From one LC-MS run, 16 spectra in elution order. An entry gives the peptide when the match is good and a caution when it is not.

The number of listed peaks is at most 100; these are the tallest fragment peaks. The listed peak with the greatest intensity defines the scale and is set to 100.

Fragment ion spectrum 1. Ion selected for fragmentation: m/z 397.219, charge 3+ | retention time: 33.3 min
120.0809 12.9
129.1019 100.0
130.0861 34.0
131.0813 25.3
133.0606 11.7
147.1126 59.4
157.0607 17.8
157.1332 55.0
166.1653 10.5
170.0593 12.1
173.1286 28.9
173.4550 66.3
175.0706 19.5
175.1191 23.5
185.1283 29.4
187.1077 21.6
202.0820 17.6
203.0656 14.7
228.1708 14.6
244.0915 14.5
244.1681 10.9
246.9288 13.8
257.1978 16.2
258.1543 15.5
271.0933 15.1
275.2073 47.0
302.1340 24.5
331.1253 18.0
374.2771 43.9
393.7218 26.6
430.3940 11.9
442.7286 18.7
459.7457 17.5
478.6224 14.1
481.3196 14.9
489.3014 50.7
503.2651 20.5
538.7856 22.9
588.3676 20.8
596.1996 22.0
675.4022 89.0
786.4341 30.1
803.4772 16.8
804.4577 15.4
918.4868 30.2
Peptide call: IASN[+0.9840]QSVDVKK
Confidence: 70%
Lower-ranked matches: IASNQ[+0.9840]SVDVKK (prob. 30%)
Peak assignments (best match): y1 147.1126; y2 275.2073; y3 374.2771; y4 489.3014; y5 588.3676; y6 675.4022; y8 918.4868; y8²⁺ 459.7457; y9²⁺ 503.2651; y10²⁺ 538.7856; b2 185.1283; y1-H2O 129.1019; y1-NH3 130.0861; y2-H2O 257.1978; y7-NH3 786.4341; y7-NH3²⁺ 393.7218; a2 157.1332; a3 244.1681; SN[+0.9840]-CO internal 175.0706; SV internal 187.1077; SN[+0.9840] internal 203.0656; VK internal 228.1708; N[+0.9840]Q internal 244.0915; SVD internal 302.1340; SN[+0.9840]Q internal 331.1253

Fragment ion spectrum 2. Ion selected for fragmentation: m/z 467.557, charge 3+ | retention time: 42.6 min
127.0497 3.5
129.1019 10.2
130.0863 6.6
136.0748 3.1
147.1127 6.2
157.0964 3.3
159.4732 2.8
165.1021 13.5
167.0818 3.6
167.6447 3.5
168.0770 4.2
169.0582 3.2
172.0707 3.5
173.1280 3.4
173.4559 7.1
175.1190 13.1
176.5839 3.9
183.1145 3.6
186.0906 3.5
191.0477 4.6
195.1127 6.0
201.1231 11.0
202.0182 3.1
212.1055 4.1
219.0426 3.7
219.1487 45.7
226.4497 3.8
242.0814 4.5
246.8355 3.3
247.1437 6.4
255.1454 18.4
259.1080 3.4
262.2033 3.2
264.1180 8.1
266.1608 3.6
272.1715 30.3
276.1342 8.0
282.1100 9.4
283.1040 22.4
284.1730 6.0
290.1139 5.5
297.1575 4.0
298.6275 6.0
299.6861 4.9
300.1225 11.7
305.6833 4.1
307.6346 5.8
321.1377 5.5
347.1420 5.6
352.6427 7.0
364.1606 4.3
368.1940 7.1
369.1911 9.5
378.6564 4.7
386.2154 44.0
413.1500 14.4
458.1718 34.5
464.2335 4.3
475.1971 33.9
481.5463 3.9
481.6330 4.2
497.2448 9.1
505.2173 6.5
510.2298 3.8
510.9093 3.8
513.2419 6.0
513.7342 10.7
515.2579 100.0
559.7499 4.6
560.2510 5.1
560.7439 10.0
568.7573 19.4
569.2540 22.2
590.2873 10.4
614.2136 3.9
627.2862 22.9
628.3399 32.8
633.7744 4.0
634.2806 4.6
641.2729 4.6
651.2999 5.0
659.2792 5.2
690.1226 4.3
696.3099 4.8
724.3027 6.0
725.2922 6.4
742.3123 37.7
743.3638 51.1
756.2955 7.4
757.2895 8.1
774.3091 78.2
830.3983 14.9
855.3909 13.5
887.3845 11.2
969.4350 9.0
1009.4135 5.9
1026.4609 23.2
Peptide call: VFQGNLDNNS[+27.9949]HK
Confidence: 90%
Peak assignments: y1 147.1127; y2 284.1730; y4 513.2419; y5 627.2862; y6 742.3123; y7 855.3909; y8 969.4350; y9 1026.4609; y9²⁺ 513.7342; y11²⁺ 651.2999; b2 247.1437; y1-H2O 129.1019; y1-NH3 130.0863; y2-H2O 266.1608; y6-H2O 724.3027; y6-NH3 725.2922; y9-NH3²⁺ 505.2173; y10-H2O²⁺ 568.7573; y10-NH3²⁺ 569.2540; a2 219.1487

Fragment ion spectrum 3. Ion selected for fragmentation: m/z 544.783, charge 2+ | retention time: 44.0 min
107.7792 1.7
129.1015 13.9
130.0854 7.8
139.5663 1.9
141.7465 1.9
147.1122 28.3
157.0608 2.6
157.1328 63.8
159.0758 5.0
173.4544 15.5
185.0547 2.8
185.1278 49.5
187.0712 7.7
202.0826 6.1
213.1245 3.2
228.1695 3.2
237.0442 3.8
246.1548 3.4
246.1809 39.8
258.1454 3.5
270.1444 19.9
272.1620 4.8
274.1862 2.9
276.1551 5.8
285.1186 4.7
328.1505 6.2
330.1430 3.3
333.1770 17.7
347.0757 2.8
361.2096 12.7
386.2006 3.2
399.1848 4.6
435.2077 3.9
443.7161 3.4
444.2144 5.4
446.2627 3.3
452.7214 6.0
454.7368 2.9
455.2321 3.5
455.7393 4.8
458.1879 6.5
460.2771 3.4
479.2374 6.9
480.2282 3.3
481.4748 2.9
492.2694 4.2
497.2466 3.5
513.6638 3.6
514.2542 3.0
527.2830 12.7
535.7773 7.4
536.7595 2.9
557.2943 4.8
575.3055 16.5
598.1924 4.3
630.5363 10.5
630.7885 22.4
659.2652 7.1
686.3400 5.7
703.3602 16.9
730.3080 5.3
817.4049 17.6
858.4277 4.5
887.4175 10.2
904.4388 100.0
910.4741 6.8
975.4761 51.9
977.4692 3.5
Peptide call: IASNQS[+27.9949]VDVK
Confidence: 90%
Peak assignments: y1 147.1122; y2 246.1809; y3 361.2096; y4 460.2771; y5 575.3055; y6 703.3602; y7 817.4049; y8 904.4388; y8²⁺ 452.7214; y9 975.4761; b2 185.1278; b3 272.1620; b4 386.2006; b5 514.2542; y1-H2O 129.1015; y1-NH3 130.0854; y2-H2O 228.1695; y5-H2O 557.2943; y6-NH3 686.3400; y8-NH3 887.4175; y8-H2O²⁺ 443.7161; y8-NH3²⁺ 444.2144; y9-H2O²⁺ 479.2374; a2 157.1328; precursor-H2O²⁺ 535.7773; AS internal 159.0758; SN internal 202.0826; SNQ internal 330.1430; QS[+27.9949]VD internal 458.1879

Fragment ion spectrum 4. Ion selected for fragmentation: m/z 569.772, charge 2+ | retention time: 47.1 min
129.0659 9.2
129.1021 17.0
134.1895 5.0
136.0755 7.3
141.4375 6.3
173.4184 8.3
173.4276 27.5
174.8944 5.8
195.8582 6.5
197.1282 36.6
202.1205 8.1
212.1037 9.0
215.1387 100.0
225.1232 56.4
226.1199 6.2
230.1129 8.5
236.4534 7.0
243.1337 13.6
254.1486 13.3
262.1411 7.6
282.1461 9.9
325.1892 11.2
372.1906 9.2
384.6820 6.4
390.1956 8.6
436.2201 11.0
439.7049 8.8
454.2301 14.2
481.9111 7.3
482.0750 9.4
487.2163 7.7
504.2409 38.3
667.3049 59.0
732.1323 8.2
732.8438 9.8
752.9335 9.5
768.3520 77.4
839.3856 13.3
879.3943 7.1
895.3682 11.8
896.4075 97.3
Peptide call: ELGATYNQS[+27.9949]K
Confidence: 90%
Peak assignments: y2 262.1411; y3 390.1956; y4 504.2409; y5 667.3049; y6 768.3520; y6²⁺ 384.6820; y7 839.3856; y8 896.4075; b2 243.1337; y1-H2O 129.1021; y3-H2O 372.1906; y4-NH3 487.2163; y8-NH3 879.3943; y8-H2O²⁺ 439.7049; b2-H2O 225.1232; b3-H2O 282.1461; b5-H2O 454.2301; a2 215.1387; GA internal 129.0659; GAT-H2O internal 212.1037; GAT internal 230.1129; imm(Y) 136.0755

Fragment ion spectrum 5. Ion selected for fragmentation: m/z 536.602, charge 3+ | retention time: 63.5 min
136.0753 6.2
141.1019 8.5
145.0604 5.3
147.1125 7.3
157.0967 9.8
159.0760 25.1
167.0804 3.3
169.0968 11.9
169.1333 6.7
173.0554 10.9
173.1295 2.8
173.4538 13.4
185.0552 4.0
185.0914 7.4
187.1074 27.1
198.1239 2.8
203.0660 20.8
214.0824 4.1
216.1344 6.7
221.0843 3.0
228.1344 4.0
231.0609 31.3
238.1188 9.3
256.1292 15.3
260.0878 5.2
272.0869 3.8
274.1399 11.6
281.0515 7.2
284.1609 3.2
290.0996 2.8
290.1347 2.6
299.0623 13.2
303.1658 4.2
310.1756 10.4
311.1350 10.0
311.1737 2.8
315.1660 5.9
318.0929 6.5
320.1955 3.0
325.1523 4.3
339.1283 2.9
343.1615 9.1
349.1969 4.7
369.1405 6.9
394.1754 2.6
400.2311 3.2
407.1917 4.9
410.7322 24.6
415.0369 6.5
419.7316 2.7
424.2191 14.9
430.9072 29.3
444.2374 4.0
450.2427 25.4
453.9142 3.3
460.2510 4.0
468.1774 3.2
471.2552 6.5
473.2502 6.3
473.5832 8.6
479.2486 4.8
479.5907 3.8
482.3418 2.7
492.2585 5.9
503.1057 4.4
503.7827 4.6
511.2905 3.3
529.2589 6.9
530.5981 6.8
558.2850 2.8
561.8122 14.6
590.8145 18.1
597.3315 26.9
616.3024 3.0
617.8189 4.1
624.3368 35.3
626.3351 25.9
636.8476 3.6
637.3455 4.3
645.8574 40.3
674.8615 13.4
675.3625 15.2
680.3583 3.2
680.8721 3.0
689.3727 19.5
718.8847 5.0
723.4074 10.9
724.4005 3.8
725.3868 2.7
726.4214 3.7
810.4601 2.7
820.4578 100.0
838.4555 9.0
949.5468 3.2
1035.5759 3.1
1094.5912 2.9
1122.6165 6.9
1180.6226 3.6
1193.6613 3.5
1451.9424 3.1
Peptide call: unassigned

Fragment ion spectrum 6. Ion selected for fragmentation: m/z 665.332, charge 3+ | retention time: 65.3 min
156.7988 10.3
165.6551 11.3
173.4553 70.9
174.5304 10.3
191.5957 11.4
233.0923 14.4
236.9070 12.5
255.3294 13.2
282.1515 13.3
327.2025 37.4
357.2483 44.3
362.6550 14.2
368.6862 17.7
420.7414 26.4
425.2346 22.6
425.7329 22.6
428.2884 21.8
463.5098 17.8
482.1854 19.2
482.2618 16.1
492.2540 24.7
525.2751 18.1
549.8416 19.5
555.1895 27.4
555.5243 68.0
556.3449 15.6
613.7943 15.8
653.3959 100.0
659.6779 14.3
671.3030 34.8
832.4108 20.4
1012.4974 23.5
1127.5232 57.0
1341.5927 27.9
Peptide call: no peptide assigned

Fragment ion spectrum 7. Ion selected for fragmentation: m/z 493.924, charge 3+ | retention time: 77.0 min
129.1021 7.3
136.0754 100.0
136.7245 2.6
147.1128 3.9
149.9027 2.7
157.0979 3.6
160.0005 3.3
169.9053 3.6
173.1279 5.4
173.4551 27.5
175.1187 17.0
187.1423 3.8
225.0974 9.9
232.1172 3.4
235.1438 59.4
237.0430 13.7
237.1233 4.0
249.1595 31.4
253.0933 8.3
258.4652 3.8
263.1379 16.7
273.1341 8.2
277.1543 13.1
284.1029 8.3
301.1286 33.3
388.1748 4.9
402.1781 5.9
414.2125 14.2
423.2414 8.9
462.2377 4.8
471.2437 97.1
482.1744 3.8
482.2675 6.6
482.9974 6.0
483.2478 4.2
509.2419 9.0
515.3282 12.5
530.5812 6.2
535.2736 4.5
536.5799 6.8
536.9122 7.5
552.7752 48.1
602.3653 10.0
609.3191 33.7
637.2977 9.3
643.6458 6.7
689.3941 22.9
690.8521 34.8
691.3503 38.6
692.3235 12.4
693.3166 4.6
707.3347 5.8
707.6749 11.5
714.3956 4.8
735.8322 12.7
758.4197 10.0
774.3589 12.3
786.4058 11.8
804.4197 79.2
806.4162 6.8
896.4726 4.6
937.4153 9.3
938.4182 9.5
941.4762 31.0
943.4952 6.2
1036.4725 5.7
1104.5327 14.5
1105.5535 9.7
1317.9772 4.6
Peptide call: VYIYHS[+27.9949]SSGGLLR
Confidence: 90%
Peak assignments: y1 175.1187; y5 515.3282; y6 602.3653; y7 689.3941; y8 804.4197; y9 941.4762; y9²⁺ 471.2437; y10 1104.5327; y10²⁺ 552.7752; y11²⁺ 609.3191; y12²⁺ 690.8521; b2 263.1379; y8-H2O 786.4058; y9-H2O²⁺ 462.2377; a2 235.1438; HS[+27.9949]-CO internal 225.0974; YI-CO internal 249.1595; HS[+27.9949] internal 253.0933; YH-CO internal 273.1341; YI internal 277.1543; YH internal 301.1286; IYH internal 414.2125; imm(Y) 136.0754; y12²⁺ 13C 691.3503

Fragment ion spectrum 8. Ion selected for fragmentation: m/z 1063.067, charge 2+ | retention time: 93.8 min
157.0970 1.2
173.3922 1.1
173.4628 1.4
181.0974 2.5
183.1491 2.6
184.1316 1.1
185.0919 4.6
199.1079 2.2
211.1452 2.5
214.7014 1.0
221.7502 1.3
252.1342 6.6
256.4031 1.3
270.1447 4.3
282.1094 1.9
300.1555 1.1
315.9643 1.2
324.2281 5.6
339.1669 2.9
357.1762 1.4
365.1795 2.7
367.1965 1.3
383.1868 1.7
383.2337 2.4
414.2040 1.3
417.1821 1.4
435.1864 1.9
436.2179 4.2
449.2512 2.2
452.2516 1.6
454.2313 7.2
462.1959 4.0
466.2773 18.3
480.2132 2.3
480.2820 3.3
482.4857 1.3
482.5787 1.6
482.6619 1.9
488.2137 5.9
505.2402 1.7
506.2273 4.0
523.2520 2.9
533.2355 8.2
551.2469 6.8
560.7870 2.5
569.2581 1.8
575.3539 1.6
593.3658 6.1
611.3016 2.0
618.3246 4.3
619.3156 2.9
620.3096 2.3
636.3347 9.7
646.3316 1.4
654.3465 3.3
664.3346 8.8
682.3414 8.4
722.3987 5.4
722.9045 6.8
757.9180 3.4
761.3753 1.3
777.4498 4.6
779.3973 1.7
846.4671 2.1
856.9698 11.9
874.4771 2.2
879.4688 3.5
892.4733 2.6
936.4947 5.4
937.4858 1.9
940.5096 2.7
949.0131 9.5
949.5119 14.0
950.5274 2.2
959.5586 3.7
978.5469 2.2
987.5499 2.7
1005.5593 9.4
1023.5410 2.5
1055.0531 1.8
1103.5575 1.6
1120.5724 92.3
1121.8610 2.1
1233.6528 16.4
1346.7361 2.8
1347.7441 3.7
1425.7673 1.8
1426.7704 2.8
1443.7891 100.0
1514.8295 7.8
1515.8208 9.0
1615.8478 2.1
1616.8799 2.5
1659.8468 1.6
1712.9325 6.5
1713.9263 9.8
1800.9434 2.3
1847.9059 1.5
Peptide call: LS[+27.9949]PSPTAPILPSGPSTQPPPR
Confidence: 50%
Lower-ranked matches: [+27.9949]-LSPSPTAPILPSGPSTQPPPR (prob. 35%)
Peak assignments (best match): y4 466.2773; y8 879.4688; y9 936.4947; y11 1120.5724; y11²⁺ 560.7870; y12 1233.6528; y13 1346.7361; y14 1443.7891; y14²⁺ 722.3987; y15 1514.8295; y15²⁺ 757.9180; y17 1712.9325; y17²⁺ 856.9698; y19²⁺ 949.0131; b6 611.3016; b7 682.3414; b8 779.3973; b9 892.4733; b10 1005.5593; b17 1659.8468; y4-NH3 449.2512; y11-NH3 1103.5575; y14-H2O 1425.7673; y14-NH3 1426.7704; y19-NH3²⁺ 940.5096; b7-H2O 664.3346; b8-H2O 761.3753; b9-H2O 874.4771; b10-H2O 987.5499; a7 654.3465; PS-CO internal 157.0970; PT-H2O internal 181.0974; PI-CO internal 183.1491; PS internal 185.0919; PT internal 199.1079; PI internal 211.1452; PTA-H2O internal 252.1342; PTA internal 270.1447; PIL internal 324.2281; PSGP internal 339.1669; SPTA internal 357.1762; PTAP internal 367.1965; PSPTA internal 454.2313; PTAPI internal 480.2820; PTAPIL internal 593.3658; y14²⁺ 13C 722.9045; y19²⁺ 13C 949.5119; y13 13C 1347.7441; y15 13C 1515.8208; y17 13C 1713.9263

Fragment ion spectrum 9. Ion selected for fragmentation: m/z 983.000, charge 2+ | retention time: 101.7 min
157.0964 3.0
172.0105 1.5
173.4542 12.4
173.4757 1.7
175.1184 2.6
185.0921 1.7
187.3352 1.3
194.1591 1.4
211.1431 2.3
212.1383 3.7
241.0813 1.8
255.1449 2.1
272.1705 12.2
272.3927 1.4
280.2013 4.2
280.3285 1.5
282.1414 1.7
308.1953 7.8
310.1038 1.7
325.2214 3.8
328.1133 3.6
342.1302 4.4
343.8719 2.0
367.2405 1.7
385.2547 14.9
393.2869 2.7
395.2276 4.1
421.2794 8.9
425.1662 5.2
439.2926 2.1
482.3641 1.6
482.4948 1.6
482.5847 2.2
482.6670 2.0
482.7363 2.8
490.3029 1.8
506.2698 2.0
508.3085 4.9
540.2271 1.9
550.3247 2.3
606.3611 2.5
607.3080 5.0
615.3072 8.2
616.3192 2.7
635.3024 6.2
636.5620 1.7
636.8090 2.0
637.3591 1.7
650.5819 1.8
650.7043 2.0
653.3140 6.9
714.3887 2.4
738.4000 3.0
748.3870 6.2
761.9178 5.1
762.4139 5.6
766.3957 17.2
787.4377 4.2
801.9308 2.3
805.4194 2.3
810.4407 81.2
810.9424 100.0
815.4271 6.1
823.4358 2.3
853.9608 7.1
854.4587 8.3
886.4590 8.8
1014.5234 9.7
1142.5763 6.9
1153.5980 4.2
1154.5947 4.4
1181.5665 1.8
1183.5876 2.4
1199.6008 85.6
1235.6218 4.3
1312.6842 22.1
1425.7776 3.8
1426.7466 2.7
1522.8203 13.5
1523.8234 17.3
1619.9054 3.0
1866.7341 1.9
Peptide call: EESPPLIGQQATVS[+27.9949]DIPR
Confidence: 90%
Peak assignments: y1 175.1184; y2 272.1705; y3 385.2547; y5 615.3072; y6 714.3887; y7 815.4271; y8 886.4590; y9 1014.5234; y10 1142.5763; y11 1199.6008; y12 1312.6842; y13 1425.7776; y14 1522.8203; y14²⁺ 761.9178; y15²⁺ 810.4407; y16²⁺ 853.9608; b5 540.2271; b6 653.3140; b7 766.3957; y2-NH3 255.1449; y15-NH3²⁺ 801.9308; b2-H2O 241.0813; b3-H2O 328.1133; b4-H2O 425.1662; b6-H2O 635.3024; b7-H2O 748.3870; b8-H2O 805.4194; a7 738.4000; SP-CO internal 157.0964; SP internal 185.0921; PL internal 211.1431; PPL internal 308.1953; SPPL internal 395.2276; PPLI internal 421.2794; PPLIGQ internal 606.3611; y14²⁺ 13C 762.4139; y15²⁺ 13C 810.9424; y16²⁺ 13C 854.4587; y14 13C 1523.8234

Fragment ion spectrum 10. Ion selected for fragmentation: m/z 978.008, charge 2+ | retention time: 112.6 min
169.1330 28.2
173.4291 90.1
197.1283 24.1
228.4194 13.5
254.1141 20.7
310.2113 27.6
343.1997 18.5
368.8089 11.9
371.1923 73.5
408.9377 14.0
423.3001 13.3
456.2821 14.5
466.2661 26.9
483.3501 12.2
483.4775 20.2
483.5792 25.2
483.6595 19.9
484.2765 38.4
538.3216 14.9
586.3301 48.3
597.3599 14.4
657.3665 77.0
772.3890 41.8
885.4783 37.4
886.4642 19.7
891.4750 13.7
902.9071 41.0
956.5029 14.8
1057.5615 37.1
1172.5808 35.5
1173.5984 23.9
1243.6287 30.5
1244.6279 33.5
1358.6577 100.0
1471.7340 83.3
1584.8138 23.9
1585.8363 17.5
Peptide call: SSPVIIDAS[+27.9949]TAIDAPSNLR
Confidence: 90%
Peak assignments: y5 586.3301; y6 657.3665; y7 772.3890; y8 885.4783; y10 1057.5615; y11 1172.5808; y12 1243.6287; y13 1358.6577; y14 1471.7340; y15 1584.8138; b4 371.1923; b5 484.2765; b6 597.3599; b3-H2O 254.1141; b5-H2O 466.2661; a4 343.1997; a5 456.2821; PV-CO internal 169.1330; PV internal 197.1283; PVI internal 310.2113; PVIID internal 538.3216; y12 13C 1244.6279

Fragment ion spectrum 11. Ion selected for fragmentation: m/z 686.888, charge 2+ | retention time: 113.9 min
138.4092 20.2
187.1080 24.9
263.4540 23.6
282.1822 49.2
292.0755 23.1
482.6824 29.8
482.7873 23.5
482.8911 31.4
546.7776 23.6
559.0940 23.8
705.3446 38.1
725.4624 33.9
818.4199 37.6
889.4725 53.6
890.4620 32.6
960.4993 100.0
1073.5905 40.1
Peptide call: VSILAAIDEAS[+27.9949]KK
Confidence: 55%
Lower-ranked matches: VSILAAIDEASK[+27.9949]K (prob. 20%); VSILAAIDEASKK[+27.9949] (prob. 5%)
Peak assignments (best match): y6 705.3446; y7 818.4199; y8 889.4725; y9 960.4993; y10 1073.5905; b2 187.1080; b3-H2O 282.1822

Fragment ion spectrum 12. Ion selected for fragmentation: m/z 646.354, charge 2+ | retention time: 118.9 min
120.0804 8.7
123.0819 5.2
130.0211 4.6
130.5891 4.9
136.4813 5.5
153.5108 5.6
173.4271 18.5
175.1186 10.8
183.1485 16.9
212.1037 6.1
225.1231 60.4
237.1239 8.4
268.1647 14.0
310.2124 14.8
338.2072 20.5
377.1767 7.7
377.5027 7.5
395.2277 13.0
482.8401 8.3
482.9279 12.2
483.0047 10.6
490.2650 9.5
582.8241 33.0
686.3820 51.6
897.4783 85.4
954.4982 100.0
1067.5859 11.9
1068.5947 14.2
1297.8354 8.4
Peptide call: [+27.9949]-VPIGPNPVLSDR
Confidence: 90%
Peak assignments: y1 175.1186; y3 377.1767; y4 490.2650; y6 686.3820; y8 897.4783; y9 954.4982; y10 1067.5859; y11²⁺ 582.8241; b2 225.1231; b3 338.2072; b4 395.2277; a3 310.2124; PN internal 212.1037; PIG internal 268.1647; y10 13C 1068.5947

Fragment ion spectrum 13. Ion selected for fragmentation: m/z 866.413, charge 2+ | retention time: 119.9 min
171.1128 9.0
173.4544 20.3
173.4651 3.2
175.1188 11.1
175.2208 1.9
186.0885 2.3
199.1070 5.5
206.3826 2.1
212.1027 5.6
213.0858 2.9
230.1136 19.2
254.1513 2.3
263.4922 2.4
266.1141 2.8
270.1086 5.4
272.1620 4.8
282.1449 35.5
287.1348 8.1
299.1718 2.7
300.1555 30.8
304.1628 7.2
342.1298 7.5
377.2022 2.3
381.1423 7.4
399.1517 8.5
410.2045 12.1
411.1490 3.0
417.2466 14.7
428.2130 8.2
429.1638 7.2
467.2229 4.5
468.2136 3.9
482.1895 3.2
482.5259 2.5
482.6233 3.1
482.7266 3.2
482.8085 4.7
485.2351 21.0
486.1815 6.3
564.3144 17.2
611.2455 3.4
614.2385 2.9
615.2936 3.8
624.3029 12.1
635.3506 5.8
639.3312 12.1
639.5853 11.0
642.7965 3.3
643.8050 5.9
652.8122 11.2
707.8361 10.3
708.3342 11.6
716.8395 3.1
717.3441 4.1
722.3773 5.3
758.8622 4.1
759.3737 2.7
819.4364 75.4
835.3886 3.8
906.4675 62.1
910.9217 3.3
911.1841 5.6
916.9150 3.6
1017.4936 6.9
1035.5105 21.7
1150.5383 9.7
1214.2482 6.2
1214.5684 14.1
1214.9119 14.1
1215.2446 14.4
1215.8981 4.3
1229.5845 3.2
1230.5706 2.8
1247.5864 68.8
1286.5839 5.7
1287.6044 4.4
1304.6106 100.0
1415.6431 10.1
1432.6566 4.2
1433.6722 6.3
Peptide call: [+27.9949]-GITQGPDESPSAFLER
Confidence: 55%
Lower-ranked matches: GIT[+27.9949]QGPDESPSAFLER (prob. 30%)
Peak assignments (best match): y1 175.1188; y2 304.1628; y3 417.2466; y4 564.3144; y5 635.3506; y6 722.3773; y7 819.4364; y8 906.4675; y9 1035.5105; y10 1150.5383; y11 1247.5864; y11²⁺ 624.3029; y12 1304.6106; y12²⁺ 652.8122; y13²⁺ 716.8395; b2 199.1070; b3 300.1555; b4 428.2130; b5 485.2351; y2-NH3 287.1348; y9-H2O 1017.4936; y11-H2O 1229.5845; y11-NH3 1230.5706; y11-H2O²⁺ 615.2936; y12-H2O²⁺ 643.8050; y13-NH3 1415.6431; y13-H2O²⁺ 707.8361; b3-H2O 282.1449; b4-H2O 410.2045; b5-H2O 467.2229; b5-NH3 468.2136; a2 171.1128; a3 272.1620; QG internal 186.0885; TQ-H2O internal 212.1027; PD internal 213.0858; TQ internal 230.1136; GPD internal 270.1086; PDE internal 342.1298; GPDE internal 399.1517; PDES internal 429.1638; y13-H2O²⁺ 13C 708.3342; y13²⁺ 13C 717.3441

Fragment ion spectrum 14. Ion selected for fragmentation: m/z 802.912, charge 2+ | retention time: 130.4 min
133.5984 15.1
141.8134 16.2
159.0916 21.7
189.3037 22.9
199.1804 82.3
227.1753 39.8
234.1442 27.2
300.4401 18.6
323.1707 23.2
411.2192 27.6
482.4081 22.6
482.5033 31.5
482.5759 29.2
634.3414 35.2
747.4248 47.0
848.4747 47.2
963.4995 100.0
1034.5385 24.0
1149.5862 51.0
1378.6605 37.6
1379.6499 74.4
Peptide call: LLDNWDTLAS[+27.9949]TLSK
Confidence: 60%
Lower-ranked matches: LLDNWDTLAST[+27.9949]LSK (prob. 25%)
Peak assignments (best match): y2 234.1442; y6 634.3414; y7 747.4248; y8 848.4747; y9 963.4995; y10 1149.5862; y12 1378.6605; b2 227.1753; a2 199.1804; imm(W) 159.0916

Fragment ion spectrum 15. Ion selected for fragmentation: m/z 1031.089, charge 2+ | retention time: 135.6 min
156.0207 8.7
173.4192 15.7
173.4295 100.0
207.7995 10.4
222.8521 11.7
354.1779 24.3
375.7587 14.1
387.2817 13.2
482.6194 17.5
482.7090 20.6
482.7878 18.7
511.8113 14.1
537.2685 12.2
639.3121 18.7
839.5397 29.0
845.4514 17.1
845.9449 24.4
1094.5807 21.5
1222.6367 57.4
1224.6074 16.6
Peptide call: [+27.9949]-LRPEDITQIQPQQLLLK
Confidence: 30%
Peak assignments: y7 839.5397; b5 639.3121; b9 1094.5807; b10 1222.6367; QPQ internal 354.1779

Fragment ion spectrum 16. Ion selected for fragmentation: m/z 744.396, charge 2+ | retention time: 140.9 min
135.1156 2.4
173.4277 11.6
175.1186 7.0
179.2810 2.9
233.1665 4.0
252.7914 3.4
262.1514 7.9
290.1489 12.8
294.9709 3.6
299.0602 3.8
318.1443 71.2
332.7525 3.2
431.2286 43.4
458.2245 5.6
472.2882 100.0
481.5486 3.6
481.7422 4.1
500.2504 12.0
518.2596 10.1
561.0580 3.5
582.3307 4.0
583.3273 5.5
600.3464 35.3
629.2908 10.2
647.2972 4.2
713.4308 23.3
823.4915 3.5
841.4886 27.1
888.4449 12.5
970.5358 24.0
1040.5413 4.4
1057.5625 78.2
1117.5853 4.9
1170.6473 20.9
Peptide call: [+27.9949]-AAFLSEQLQPLSR
Confidence: 90%
Peak assignments: y1 175.1186; y2 262.1514; y4 472.2882; y5 600.3464; y6 713.4308; y7 841.4886; y8 970.5358; y9 1057.5625; y10 1170.6473; b3 318.1443; b4 431.2286; b5 518.2596; b6 647.2972; b8 888.4449; y5-H2O 582.3307; y9-NH3 1040.5413; b5-H2O 500.2504; b6-H2O 629.2908; a3 290.1489; LSEQ internal 458.2245

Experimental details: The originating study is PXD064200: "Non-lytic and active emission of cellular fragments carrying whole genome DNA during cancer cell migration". In terms of species, the sample is from Mus musculus. The study characterises large non-lytic cellular fragments, termed motile vesicles (MoVes), released by migrating cancer cells, and asks whether they carry genomic DNA and distinct proteins. Vesicle proteins isolated from the conditioned medium of mouse 4T1 breast cancer cells were profiled by LC-MS/MS. Only one run is deposited here, so no comparisons are supported. EV proteins from 200 ml conditioned medium; 20 µg in-gel stacking, DTT reduction, alkylation, trypsin; C18 nanoLC 3 h gradient; Orbitrap Fusion DDA, MS1 120k, HCD 15k, top speed. Digested with trypsin. The spectra were recorded on Orbitrap Fusion.